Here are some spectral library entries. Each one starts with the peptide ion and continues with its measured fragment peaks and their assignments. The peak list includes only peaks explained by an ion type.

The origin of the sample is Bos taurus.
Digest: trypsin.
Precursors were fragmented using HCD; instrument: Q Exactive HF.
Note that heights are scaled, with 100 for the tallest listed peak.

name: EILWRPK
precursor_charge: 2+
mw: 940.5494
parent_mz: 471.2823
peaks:
1) [147.11 35] y(1)
2) [159.09 23] immonium W
3) [215.14 100] a(2)
4) [226.16 14] y(2)-18
5) [244.17 22] y(2)
6) [400.27 29] y(3)
7) [586.34 62] y(4)
8) [698.39 17] b(5)
9) [699.43 57] y(5)
$$$$
Confidence: 99%

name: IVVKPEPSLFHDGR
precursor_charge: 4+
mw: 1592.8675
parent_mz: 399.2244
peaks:
1) [173.13 14] internal SL-28
2) [175.12 21] y(1)
3) [185.16 100] a(2)
4) [199.11 70] internal PE-28
5) [201.12 9] internal SL
6) [213.16 36] b(2)
7) [226.16 9] internal KP
8) [227.10 77] internal PE
9) [228.17 19] internal VK
10) [232.14 92] y(2)
11) [298.18 13] internal PSL
12) [347.17 26] y(3)
13) [464.73 36] y(8)(2+)
14) [484.23 55] y(4)
15) [577.78 16] y(10)(2+)
16) [631.29 36] y(5)
17) [928.46 96] y(8)
$$$$
Confidence: 99%

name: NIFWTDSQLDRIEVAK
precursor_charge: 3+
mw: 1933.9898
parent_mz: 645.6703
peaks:
1) [147.11 12] y(1)
2) [159.09 30] immonium W
3) [200.14 100] a(2)
4) [218.15 11] y(2)
5) [228.13 24] b(2)
6) [306.16 10] internal FW-28
7) [317.22 5] y(3)
8) [334.16 11] internal FW
9) [375.20 8] b(3)
10) [579.83 6] y(10)(2+)
11) [687.86 10] y(12)(2+)
12) [715.45 4] y(6)
13) [780.90 11] y(13)(2+)
14) [854.44 24] y(14)(2+)
15) [1158.63 6] y(10)
16) [1374.72 7] y(12)
$$$$
Confidence: 99%